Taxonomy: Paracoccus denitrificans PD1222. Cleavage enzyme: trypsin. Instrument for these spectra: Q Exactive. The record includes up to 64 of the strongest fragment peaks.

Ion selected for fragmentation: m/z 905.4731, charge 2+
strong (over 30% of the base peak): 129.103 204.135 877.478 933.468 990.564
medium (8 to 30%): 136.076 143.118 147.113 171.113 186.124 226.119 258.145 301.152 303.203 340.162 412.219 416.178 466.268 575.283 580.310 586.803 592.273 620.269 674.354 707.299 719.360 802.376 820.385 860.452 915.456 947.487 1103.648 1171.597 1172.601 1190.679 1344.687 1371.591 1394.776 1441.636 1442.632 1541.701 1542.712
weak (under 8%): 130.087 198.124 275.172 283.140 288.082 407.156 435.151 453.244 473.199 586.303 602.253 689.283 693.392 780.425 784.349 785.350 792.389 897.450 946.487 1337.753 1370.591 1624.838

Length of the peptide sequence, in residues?
17 residues.

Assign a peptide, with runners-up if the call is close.
GKDDGFSILPSLNYVGK, 99%

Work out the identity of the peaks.
y1+ = 147.113, y2+ = 204.135, y3+ = 303.203, y4+ = 466.268, y5+ = 580.310, y6+ = 693.392, y7+ = 780.425, y8+ = 877.478, y9+ = 990.564, y10+ = 1103.648, y11+ = 1190.679, y12+ = 1337.753, y13+ = 1394.776, y15+ = 1624.838, b2+ = 186.124, b3+ = 301.152, b4+ = 416.178, b5+ = 473.199, b6+ = 620.269, b7+ = 707.299, b8+ = 820.385, b9+ = 933.468, b13+ = 1344.687, y1-H2O+ = 129.103, y1-NH3+ = 130.087, y8-NH3+ = 860.452, b3-H2O+ = 283.140, b6-H2O+ = 602.253, b7-H2O+ = 689.283, b8-H2O+ = 802.376, b9-H2O+ = 915.456, a6+ = 592.273, a8+ = 792.389, int(DDG) = 288.082, int(DGFS) = 407.156, int(PSLN) = 412.219, int(DDGF) = 435.151, int(PSLNY) = 575.283, int(PSLNYV) = 674.354, Imm-Y = 136.076